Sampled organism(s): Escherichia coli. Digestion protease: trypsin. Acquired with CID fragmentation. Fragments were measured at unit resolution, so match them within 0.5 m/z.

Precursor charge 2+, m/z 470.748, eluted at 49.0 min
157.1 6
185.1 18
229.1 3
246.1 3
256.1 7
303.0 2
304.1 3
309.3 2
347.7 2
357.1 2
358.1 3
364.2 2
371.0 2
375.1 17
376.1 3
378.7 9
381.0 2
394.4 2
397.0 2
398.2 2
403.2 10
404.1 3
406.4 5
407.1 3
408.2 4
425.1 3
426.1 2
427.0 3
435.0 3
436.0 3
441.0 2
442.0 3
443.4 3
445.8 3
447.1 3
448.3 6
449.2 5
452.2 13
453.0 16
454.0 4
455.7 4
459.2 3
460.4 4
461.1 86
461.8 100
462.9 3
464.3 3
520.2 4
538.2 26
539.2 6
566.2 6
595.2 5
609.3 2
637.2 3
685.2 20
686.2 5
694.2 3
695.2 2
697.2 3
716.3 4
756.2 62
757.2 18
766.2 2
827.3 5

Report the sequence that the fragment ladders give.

Precursor m/z 470.748 at 2+ works out to 939.481 Da neutral mass.

y series, read from the C-terminus, starting from water plus a proton (19.018):
y2 304.1: +285.1 = a gap that could be E + R, or V + W
y3 375.1: +71.0 = A
y4 538.2: +163.1 = Y
y5 685.2: +147.0 = F
y6 756.2: +71.0 = A
y7 827.3: +71.1 = A
Step from the last y ion to MH+: 113.2 = L/I

Starting from a proton (1.007), the b series reads from the N-terminus:
b2 185.1: +184.1 = a gap that could be A + L/I, or P + S
b3 256.1: +71.0 = A
b4 403.2: +147.1 = F
b5 566.2: +163.0 = Y
b6 637.2: +71.0 = A
b7 766.2: +129.0 = E
From: last b ion; to: whole peptide (MH+ - H2O); difference: 156.3 = R

LAAFYAER is the matched peptide, and its calculated mass is 939.481 Da. The ladders do not distinguish L from I.

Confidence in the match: confident
Peak labels: p-H2O++ = 461.8 | y6 = 756.2 | y4 = 538.2 | y5 = 685.2 | y6 isotope = 757.2 | b2 = 185.1 | y3 = 375.1 | b4 = 403.2 | y6++ = 378.7 | b3 = 256.1 | y4 isotope = 539.2 | b5 = 566.2 | y5 isotope = 686.2 | y7 = 827.3 | y4-H2O = 520.2 | y3 isotope = 376.1 | y3-NH3 = 358.1 | y2 = 304.1 | b6 = 637.2 | b4 isotope = 404.1 | y3-H2O = 357.1 | a6 = 609.3 | b7 = 766.2